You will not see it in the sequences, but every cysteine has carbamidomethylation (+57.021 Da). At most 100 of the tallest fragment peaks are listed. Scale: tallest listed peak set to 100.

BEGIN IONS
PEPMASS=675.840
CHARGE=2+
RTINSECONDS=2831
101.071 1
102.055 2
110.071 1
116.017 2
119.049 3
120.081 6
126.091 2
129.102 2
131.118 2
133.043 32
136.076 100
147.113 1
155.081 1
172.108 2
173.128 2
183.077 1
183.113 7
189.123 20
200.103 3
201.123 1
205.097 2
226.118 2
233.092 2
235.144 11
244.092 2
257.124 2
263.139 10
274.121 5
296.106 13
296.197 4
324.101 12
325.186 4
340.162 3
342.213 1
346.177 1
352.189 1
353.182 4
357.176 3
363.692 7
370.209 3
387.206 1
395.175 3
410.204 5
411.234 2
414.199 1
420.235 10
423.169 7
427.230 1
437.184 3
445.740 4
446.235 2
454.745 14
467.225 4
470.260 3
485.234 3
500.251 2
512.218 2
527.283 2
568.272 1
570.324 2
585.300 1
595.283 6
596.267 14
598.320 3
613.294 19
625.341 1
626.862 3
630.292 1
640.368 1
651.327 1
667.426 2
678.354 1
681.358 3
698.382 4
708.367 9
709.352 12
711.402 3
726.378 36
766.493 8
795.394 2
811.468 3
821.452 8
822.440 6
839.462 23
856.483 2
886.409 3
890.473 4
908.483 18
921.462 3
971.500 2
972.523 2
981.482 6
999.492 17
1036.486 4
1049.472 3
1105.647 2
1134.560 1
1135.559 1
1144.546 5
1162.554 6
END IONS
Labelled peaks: 189.123 is y2 +VA, 352.189 is y3 +Y, 512.218 is y4 +C, 200.103 is b2 +QA, 257.124 is b3 +G, 370.209 is b4 +L, 427.230 is b5 +G, 613.294 is b7 +GE, 726.378 is b8 +I, 839.462 is b9 +I, 999.492 is b10 +C, 1162.554 is b11 +Y, 183.077 is b2-17, 353.182 is b4-17, 410.204 is b5-17, 467.225 is b6-17, 595.283 is b7-18, 596.267 is b7-17, 708.367 is b8-18, 709.352 is b8-17, 821.452 is b9-18, 822.440 is b9-17, 1144.546 is b11-18, 101.071 is a1, 172.108 is a2, 342.213 is a4, 585.300 is a7, 698.382 is a8, 811.468 is a9, 971.500 is a10, 1134.560 is a11, 235.144 is int. YV-28, 244.092 is int. GGE, 263.139 is int. YV, 274.121 is int. IC, 296.106 is int. CY-28, 324.101 is int. CY, 357.176 is int. LGGE, 387.206 is int. IIC, 423.169 is int. CYV, 437.184 is int. ICY, 102.055 is imm E, 133.043 is imm C(cam), 136.076 is imm Y, 1135.559 is a11 M+1
Interpretation: QAGLGGEIICYVA
Confidence: confident, 99%
Could also be: -
Formula: C59H95N15O19S
Intensity explained: 70%
Backbone bonds with an ion: 9 of 12
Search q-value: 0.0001
Observed mass: 1349.665 Da
Stretches of unproven order: Q1-A2, G6-E7, V12-A13

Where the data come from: Protease used: trypsin. For these measurements the instrument was Orbitrap Exploris 480 and fragmentation was done by HCD.